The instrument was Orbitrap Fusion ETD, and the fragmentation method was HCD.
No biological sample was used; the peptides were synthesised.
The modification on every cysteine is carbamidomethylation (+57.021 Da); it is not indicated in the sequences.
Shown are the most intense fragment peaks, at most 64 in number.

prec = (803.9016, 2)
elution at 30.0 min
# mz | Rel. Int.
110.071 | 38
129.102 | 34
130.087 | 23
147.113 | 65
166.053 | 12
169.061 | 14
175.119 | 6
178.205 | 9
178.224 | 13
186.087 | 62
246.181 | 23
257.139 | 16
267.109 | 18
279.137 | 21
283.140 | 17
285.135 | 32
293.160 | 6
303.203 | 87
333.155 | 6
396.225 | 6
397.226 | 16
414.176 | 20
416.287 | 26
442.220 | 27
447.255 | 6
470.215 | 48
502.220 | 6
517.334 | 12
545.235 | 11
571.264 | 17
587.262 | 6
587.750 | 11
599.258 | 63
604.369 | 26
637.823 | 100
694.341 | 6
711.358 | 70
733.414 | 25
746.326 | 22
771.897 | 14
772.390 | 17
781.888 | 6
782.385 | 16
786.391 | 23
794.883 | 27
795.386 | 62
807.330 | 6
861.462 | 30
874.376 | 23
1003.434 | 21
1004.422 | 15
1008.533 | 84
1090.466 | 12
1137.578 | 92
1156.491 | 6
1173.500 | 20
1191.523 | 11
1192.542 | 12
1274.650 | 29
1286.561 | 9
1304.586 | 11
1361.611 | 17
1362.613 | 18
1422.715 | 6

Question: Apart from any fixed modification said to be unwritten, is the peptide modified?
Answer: None to report.

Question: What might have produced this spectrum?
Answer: GQFHEFQESTIGVK
P(correct): 0.99

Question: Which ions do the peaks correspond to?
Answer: 637.823 = y11(2+); 1137.578 = y10; 303.203 = y3; 1008.533 = y9; 711.358 = y12(2+); 147.113 = y1; 599.258 = b5; 795.386 = precursor-NH3(2+); 186.087 = b2; 470.215 = b4; 110.071 = imm(H); 129.102 = y1-H2O; 285.135 = FH internal; 861.462 = y8; 1274.650 = y11; 442.220 = a4; 604.369 = y6; 416.287 = y4; 733.414 = y7; 130.087 = y1-NH3; 874.376 = b7; 246.181 = y2; 746.326 = b6; 1003.434 = b8; 1173.500 = b10-H2O; 414.176 = FHE internal; 267.109 = HE internal; 1362.613 = b12 13C; 1361.611 = b12; 571.264 = a5; 257.139 = FH-CO internal; 1004.422 = b8 13C; 169.061 = b2-NH3; 517.334 = y5; 1090.466 = b9; 1304.586 = b11; 587.750 = b10-NH3(2+); 333.155 = b3; 502.220 = b8(2+)